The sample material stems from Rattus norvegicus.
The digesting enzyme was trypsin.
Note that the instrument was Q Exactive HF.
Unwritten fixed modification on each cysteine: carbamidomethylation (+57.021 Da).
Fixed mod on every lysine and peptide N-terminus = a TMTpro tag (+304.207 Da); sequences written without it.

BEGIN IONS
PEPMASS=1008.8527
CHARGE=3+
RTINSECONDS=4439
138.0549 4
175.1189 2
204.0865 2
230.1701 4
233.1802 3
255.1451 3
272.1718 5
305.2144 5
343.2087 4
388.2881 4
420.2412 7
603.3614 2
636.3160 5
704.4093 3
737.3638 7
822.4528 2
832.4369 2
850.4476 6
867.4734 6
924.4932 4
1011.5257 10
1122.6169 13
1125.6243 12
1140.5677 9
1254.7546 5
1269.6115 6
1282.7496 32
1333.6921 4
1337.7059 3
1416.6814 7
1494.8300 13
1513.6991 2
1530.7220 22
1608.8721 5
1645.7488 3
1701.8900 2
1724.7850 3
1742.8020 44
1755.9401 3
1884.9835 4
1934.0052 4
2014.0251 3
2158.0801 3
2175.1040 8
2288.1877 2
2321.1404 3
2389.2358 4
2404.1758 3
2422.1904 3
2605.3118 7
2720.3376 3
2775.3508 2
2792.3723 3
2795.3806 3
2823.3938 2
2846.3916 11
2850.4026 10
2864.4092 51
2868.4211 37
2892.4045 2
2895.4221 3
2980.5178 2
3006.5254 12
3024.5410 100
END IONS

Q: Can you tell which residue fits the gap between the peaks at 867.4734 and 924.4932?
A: Taking the difference yields 57.0198, in agreement with glycine (G), residue mass 57.0215.

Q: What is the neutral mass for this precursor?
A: 3023.536 Da = 3 × (m/z − 1.00728).

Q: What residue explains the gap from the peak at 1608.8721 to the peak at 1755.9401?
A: The distance between the peaks is 147.0680, which fits the residue mass of phenylalanine (F), 147.0684.

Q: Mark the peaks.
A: 175.1189 -> y1 +R | 272.1718 -> y2 +P | 343.2087 -> y3 +A | 603.3614 -> y5 +FI | 704.4093 -> y6 +T | 867.4734 -> y7 +Y | 924.4932 -> y8 +G | 1011.5257 -> y9 +S | 1140.5677 -> y10 +E | 1269.6115 -> y11 +E | 1416.6814 -> y12 +F | 1530.7220 -> y13 +N | 1645.7488 -> y14 +D | 1742.8020 -> y15 +P | 2175.1040 -> y16 +K | 2288.1877 -> y17 +L | 2389.2358 -> y18 +T | 2605.3118 -> y20 +SE | 420.2412 -> b1 +D | 636.3160 -> b3 +SE | 737.3638 -> b4 +T | 850.4476 -> b5 +L | 1282.7496 -> b6 +K | 1494.8300 -> b8 +PD | 1608.8721 -> b9 +N | 1755.9401 -> b10 +F | 1884.9835 -> b11 +E | 2014.0251 -> b12 +E | 2158.0801 -> b14 +SG | 2321.1404 -> b15 +Y | 2422.1904 -> b16 +T | 255.1451 -> y2-NH3 | 1513.6991 -> y13-NH3 | 1724.7850 -> y15-H2O | 832.4369 -> b5-H2O | 2404.1758 -> b16-H2O | 822.4528 -> a5 | 1254.7546 -> a6 | 3024.5410 -> parent | 305.2144 -> intact tag

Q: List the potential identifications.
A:
1. DSETLKPDNFEESGYTFIAPR | 99%

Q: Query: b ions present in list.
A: b1, b3, b4, b5, b6, b8, b9, b10, b11, b12, b14, b15 and b16.

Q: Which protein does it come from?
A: Voltage-dependent calcium channel subunit alpha-2/delta-1 (Cacna2d1, P54290), residues 632 to 652.

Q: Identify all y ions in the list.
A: y1, y2, y3, y5, y6, y7, y8, y9, y10, y11, y12, y13, y14, y15, y16, y17, y18 and y20.